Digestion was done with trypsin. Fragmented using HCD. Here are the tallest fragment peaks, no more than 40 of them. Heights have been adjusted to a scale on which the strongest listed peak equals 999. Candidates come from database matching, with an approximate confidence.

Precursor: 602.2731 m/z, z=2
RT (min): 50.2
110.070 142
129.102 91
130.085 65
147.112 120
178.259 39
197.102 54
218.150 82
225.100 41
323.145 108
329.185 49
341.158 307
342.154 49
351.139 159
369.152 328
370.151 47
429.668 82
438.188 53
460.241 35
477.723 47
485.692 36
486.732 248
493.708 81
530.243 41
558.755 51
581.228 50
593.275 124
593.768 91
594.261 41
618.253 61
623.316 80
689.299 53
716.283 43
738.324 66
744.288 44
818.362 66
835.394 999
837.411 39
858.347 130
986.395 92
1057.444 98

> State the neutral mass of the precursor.
It comes to 1202.532 Da, via (m/z − 1.00728) × 2.

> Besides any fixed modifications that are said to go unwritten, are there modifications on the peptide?
No, none.

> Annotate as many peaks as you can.
110.070	imm H
129.102	y_1-H2O
130.085	y_1-NH3
147.112	y_1
197.102	int SH-CO
218.150	y_2
225.100	int SH
329.185	y_3-NH3
341.158	a_4
351.139	b_4-H2O
369.152	b_4
429.668	b_8++
477.723	y_8-H2O++
486.732	y_8++
493.708	b_9++
530.243	y_9++
558.755	y_10++
581.228	b_6
593.275	p-H2O++
593.768	p-NH3++
618.253	int PDYNQ
623.316	y_5
744.288	b_7
818.362	y_7-NH3
835.394	y_7
858.347	b_8
986.395	b_9
1057.444	b_10

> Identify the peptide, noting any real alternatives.
1. SGSHPDYNQAK	99%

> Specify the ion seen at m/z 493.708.
The peak at m/z 493.708 comes from b_9++, that is, the first 9 residues (SGSHPDYNQ), charge 2+.

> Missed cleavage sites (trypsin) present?
None present.